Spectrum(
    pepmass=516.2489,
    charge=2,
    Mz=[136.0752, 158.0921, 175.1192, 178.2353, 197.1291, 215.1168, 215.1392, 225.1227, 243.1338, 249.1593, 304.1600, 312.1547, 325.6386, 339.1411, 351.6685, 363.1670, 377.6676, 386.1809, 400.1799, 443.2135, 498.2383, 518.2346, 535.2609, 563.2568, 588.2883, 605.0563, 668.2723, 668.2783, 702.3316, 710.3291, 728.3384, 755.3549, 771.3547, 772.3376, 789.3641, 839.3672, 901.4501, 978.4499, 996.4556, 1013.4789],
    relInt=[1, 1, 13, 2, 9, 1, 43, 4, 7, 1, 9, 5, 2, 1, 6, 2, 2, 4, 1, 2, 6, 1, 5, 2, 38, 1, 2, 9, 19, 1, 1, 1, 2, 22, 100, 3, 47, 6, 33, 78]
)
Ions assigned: 175.1192: y1+ +R | 304.1600: y2+ +E | 588.2883: y4+ +HF | 702.3316: y5+ +N | 351.6685: y5++ | 789.3641: y6+ +S | 243.1338: b2+ +EL | 728.3384: b6+ | 158.0921: y1-NH3+ | 771.3547: y6-H2O+ | 772.3376: y6-NH3+ | 386.1809: y6-H2O++ | 443.2135: y7-NH3++ | 225.1227: b2-H2O+ | 312.1547: b3-H2O+ | 563.2568: b5-H2O+ | 710.3291: b6-H2O+ | 839.3672: b7-H2O+ | 215.1392: a2+ | 339.1411: int SNH
Call: ELSNHFER, confident, 99%
Formula: C44H66N14O15 | Monoisotopic mass: 1030.4832 Da | Intensity explained: 57% | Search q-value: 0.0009 | From protein: E3 ubiquitin-protein ligase (LOC113494342, A0A7E5VJS4) | Taxon: Trichoplusia ni | Measured neutral mass: 1030.483 Da | Residues the ladder does not order: E1-L2, H5-F6

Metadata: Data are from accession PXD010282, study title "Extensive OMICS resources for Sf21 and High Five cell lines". Species listed for the study: Spodoptera frugiperda and Trichoplusia ni. Sample conditions: strain: High Five; material: cells; extract: tryptic peptides, high pH reversed-phase prefractionated; method: MaxQuant Andromeda peak list, HCD FTMS. The proteins were cleaved with trypsin. Where isotope peaks gave a fragment's charge, it was converted to its singly charged m/z.